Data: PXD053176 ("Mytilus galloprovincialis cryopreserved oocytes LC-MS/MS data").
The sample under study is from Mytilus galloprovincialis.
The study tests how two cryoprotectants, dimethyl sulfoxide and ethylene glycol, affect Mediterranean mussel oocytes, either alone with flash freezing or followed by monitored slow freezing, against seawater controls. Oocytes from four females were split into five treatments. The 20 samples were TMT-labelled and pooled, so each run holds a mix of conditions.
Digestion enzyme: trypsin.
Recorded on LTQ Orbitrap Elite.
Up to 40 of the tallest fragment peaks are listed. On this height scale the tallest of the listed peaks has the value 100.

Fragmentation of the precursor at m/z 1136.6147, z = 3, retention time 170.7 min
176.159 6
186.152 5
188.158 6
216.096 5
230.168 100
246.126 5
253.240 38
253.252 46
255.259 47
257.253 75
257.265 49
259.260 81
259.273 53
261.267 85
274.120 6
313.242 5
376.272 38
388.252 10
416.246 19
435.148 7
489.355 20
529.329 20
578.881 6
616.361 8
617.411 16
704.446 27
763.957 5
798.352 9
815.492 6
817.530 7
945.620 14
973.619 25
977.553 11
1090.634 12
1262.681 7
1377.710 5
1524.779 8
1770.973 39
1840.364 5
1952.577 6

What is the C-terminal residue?
Lysine, symbol K.

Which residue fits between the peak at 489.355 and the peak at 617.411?
Subtraction gives 128.056, which matches the residue mass of glutamine (Q) (128.059).

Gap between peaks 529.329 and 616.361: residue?
The spacing of 87.032 matches serine (S), whose residue mass is 87.032.

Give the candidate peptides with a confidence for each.
* (tmt)-WLSK(tmt)PISQQEDIFDGDLC(cam)LSQIK(tmt) [confident]

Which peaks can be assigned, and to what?
230.168 (cleaved tag), 1770.973 (b11), 376.272 (y1), 704.446 (y4), 973.619 (b4), 489.355 (y2), 529.329 (b2), 416.246 (b1), 617.411 (y3), 945.620 (a4), 1090.634 (y7), 977.553 (y6), 388.252 (a1), 1524.779 (y11), 616.361 (b3), 1262.681 (y9), 435.148 (int. FDGD), 817.530 (y5), 1377.710 (y10), 763.957 (b9²⁺)

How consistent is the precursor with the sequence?
Calculation gives m/z 1136.6211, hence an error of -5.6 ppm.

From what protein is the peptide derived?
AB hydrolase-1 domain-containing protein (MGAL_10B034097, A0A8B6CGV0), residues 450 to 472.

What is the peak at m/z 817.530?
At m/z 817.530: y5, corresponding to the last 5 residues (LSQIK), charge 1+.